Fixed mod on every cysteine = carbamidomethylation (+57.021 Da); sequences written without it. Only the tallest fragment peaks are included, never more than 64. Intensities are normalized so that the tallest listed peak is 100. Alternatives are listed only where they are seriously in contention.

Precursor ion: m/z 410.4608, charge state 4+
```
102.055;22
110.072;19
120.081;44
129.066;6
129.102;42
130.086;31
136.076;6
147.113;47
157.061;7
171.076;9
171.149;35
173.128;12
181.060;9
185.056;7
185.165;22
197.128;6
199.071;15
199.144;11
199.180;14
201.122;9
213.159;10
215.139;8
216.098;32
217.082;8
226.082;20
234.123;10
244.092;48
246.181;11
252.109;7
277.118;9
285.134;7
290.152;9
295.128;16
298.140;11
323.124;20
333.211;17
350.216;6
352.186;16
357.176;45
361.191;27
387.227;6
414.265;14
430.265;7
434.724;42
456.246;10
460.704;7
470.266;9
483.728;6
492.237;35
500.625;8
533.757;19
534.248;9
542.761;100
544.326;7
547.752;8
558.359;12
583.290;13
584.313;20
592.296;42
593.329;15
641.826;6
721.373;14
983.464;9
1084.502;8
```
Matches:
#1 NEIVVTDFHNHSVK [almost certain, 99%]
Mods: none
Theoretical neutral mass: 1637.8162 Da
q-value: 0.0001
Species: Homo sapiens
Observed mass: 1637.814 Da
Marked peaks:
147.11	y1+
246.18	y2+
333.21	y3+
584.31	y5+
721.37	y6+
361.19	y6++
434.72	y7++
290.15	y7+++
983.46	y8+
492.24	y8++
542.76	y9++
592.30	y10++
641.83	y11++
244.09	b2+
357.18	b3+
456.25	b4+
129.10	y1-H2O+
130.09	y1-NH3+
352.19	y6-H2O++
483.73	y8-NH3++
533.76	y9-H2O++
534.25	y9-NH3++
583.29	y10-H2O++
226.08	b2-H2O+
216.10	a2+
171.15	int VV-CO
173.13	int VT-CO
185.17	int IV-CO
199.07	int TD-H2O
199.14	int VV
201.12	int VT
213.16	int IV
217.08	int TD
252.11	int HN
285.13	int FH
102.06	imm. E
110.07	imm. H
120.08	imm. F

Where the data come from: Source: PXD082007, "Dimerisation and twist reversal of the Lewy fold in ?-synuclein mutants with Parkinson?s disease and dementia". The sample comes from Homo sapiens. Sample conditions: material: brain; extract: sarkosyl-insoluble fraction; method: label-free LC-MS/MS, Q Exactive Plus. Digestion enzyme: trypsin. Fragmentation used: HCD.